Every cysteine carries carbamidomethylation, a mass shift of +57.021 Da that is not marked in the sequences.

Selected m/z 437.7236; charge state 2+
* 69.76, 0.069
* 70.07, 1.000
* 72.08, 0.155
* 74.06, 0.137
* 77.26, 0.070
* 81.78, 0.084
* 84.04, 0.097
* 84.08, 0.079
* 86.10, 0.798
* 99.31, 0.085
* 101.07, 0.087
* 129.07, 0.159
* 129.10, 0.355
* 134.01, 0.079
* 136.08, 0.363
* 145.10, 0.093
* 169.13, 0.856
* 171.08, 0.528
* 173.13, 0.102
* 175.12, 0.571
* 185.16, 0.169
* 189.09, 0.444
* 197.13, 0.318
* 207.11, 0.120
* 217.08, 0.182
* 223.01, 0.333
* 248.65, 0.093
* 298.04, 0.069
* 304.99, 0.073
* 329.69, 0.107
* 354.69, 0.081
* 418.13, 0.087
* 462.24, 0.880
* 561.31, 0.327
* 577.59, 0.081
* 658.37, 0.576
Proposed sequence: TDPVWTR (0.95)
Modified residues: none
Formula: C39H59N11O12
Monoisotopic mass: 873.4345 Da
Mass error: -2.1 ppm
Cleavages seen: 4 of 6
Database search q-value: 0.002
Measured neutral mass: 873.433 Da
Peak assignments:
* 69.76, 0.069 [?]
* 70.07, 1.000 [immonium P]
* 72.08, 0.155 [immonium V]
* 74.06, 0.137 [a1+]
* 77.26, 0.070 [?]
* 81.78, 0.084 [?]
* 84.04, 0.097 [?]
* 84.08, 0.079 [?]
* 86.10, 0.798 [?]
* 99.31, 0.085 [?]
* 101.07, 0.087 [?]
* 129.07, 0.159 [?]
* 129.10, 0.355 [?]
* 134.01, 0.079 [?]
* 136.08, 0.363 [?]
* 145.10, 0.093 [?]
* 169.13, 0.856 [PV-CO internal]
* 171.08, 0.528 [?]
* 173.13, 0.102 [?]
* 175.12, 0.571 [y1+]
* 185.16, 0.169 [?]
* 189.09, 0.444 [a2+]
* 197.13, 0.318 [PV internal]
* 207.11, 0.120 [?]
* 217.08, 0.182 [b2+]
* 223.01, 0.333 [?]
* 248.65, 0.093 [?]
* 298.04, 0.069 [?]
* 304.99, 0.073 [?]
* 329.69, 0.107 [y5++]
* 354.69, 0.081 [?]
* 418.13, 0.087 [?]
* 462.24, 0.880 [y3+]
* 561.31, 0.327 [y4+]
* 577.59, 0.081 [?]
* 658.37, 0.576 [y5+]

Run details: Derived from Verticillium dahliae JR2. Sample conditions: strain: JR2; material: mycelium; medium: potato dextrose medium; time: 5 days growth; extract: GFP-Trap pull-down eluate. For digestion, trypsin was used. These spectra were measured on Q Exactive HF. The software merged each recognised isotope cluster into one peak at charge 1.